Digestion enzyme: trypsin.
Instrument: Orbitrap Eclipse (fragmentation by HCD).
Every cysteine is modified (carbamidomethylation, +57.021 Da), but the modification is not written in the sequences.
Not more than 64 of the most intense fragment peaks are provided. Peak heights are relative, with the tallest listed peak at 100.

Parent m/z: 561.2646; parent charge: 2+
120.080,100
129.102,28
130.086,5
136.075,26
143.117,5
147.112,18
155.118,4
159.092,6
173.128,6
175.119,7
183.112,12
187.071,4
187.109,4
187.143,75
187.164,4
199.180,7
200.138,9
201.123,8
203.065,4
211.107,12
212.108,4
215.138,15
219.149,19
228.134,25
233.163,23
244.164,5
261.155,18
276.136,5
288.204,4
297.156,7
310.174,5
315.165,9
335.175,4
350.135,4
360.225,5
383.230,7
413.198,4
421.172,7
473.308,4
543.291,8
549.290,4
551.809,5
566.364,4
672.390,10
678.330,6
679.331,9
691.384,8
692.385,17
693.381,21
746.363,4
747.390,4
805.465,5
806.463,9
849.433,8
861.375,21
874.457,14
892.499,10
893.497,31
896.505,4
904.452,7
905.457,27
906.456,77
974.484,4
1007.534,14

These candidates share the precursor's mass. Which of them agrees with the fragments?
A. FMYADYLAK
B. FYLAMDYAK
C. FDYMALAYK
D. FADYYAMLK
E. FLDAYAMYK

E
For the b and y ions, the match counts are 2 for A, 2 for B, 3 for C, 2 for D and 6 for E.

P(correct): 90%
Fragment assignments:
* 120.08 = immonium F
* 129.10 = y1-H2O
* 136.08 = immonium Y
* 233.16 = a2
* 861.38 = y7
* 147.11 = y1
* 261.16 = b2
* 421.17 = internal-DAYA
* 310.17 = y2
* 130.09 = y1-NH3
* 350.14 = internal-DAY
* 746.36 = y6
* 974.48 = y8